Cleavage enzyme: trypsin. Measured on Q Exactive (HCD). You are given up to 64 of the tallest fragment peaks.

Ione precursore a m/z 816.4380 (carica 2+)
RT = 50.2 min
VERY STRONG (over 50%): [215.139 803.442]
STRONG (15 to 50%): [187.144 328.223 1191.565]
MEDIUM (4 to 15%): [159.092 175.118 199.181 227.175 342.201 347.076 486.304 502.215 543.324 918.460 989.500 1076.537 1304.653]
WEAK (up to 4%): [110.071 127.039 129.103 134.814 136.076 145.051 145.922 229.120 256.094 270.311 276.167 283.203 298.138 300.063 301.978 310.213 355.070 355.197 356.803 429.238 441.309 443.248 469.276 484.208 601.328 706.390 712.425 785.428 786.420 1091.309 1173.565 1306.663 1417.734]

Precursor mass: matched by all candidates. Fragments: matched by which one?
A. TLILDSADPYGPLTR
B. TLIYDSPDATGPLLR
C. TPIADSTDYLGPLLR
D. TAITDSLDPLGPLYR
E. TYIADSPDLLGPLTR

A fits best. Looking at matched b and y ions, we get 15 for A, 5 for B, 1 for C, 1 for D and 4 for E.

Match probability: 0.99
Ion assignments:
136.08,imm(Y)
175.12,y1
187.14,a2
199.18,int(LI-28)
215.14,b2
227.18,int(LI)
229.12,int(LD)
276.17,y2
310.21,b3-18
328.22,b3
342.20,int(ILD)
429.24,int(ILDS)
441.31,b4
469.28,y4-17
486.30,y4
543.32,y5
706.39,y6
785.43,y7-18
786.42,y7-17
803.44,y7
918.46,y8
989.50,y9
1076.54,y10
1173.57,y11-18
1191.57,y11
1304.65,y12
1417.73,y13